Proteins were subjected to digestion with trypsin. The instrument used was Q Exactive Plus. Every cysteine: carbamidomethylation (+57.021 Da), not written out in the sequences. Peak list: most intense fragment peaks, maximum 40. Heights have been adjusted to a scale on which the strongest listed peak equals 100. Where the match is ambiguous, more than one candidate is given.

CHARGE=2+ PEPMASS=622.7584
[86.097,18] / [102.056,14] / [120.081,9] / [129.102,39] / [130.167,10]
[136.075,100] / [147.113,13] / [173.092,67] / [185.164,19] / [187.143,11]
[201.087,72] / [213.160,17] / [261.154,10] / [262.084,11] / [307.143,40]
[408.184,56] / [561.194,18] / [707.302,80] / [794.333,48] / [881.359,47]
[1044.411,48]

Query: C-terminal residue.
Lysine (K)

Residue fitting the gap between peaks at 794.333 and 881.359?
The difference is 87.026, which corresponds to serine (S), residue mass 87.032.

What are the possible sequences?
{"AEYSSPCSTDK": 0.99}

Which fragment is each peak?
immonium E at 102.056, y(1)-H2O at 129.102, immonium Y at 136.075, y(1) at 147.113, a(2) at 173.092, b(2) at 201.087, int PCSTD at 561.194, y(6) at 707.302, y(7) at 794.333, y(8) at 881.359

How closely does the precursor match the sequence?
The mass error is -0.3 ppm, as the calculated m/z is 622.7586.

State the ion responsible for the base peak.
That peak, m/z 136.075, is immonium Y: the immonium ion of tyrosine.